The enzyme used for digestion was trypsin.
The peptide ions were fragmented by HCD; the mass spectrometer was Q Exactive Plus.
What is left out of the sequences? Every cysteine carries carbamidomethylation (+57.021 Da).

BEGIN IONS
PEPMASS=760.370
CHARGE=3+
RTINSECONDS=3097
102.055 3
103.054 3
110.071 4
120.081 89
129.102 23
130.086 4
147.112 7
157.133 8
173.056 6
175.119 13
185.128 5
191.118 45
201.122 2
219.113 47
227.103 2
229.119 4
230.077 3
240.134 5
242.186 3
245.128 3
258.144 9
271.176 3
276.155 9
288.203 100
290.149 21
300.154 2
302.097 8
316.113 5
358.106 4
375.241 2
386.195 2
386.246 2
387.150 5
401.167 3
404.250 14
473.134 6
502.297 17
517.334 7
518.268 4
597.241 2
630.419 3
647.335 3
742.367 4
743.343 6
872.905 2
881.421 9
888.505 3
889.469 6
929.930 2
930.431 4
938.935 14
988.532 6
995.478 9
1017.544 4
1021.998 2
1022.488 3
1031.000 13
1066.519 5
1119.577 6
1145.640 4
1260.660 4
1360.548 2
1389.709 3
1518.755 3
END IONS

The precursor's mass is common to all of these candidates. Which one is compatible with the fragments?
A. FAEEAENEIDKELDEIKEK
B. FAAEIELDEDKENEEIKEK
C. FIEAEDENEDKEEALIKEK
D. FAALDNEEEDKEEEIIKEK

Answer: D
The counts of b and y ions that match are 7 for A, 10 for B, 6 for C and 18 for D.

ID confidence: almost certain, 99%
Peak identities: 102.055 [immonium E] | 120.081 [immonium F] | 129.102 [y1-H2O] | 130.086 [y1-NH3] | 147.112 [y1] | 157.133 [AL-CO internal] | 185.128 [AL internal] | 191.118 [a2] | 201.122 [LD-CO internal] | 219.113 [b2] | 229.119 [LD internal] | 230.077 [DN internal] | 242.186 [IK internal] | 258.144 [y2-H2O] | 276.155 [y2] | 290.149 [b3] | 300.154 [ALD internal] | 404.250 [y3] | 517.334 [y4] | 630.419 [y5] | 872.905 [y14-NH3^2] | 881.421 [y14^2] | 888.505 [y7] | 930.431 [y15-NH3^2] | 938.935 [y15^2] | 995.478 [y16^2] | 1017.544 [y8] | 1021.998 [y17-H2O^2] | 1022.488 [y17-NH3^2] | 1031.000 [y17^2] | 1066.519 [y18^2] | 1145.640 [y9] | 1260.660 [y10] | 1389.709 [y11] | 1518.755 [y12]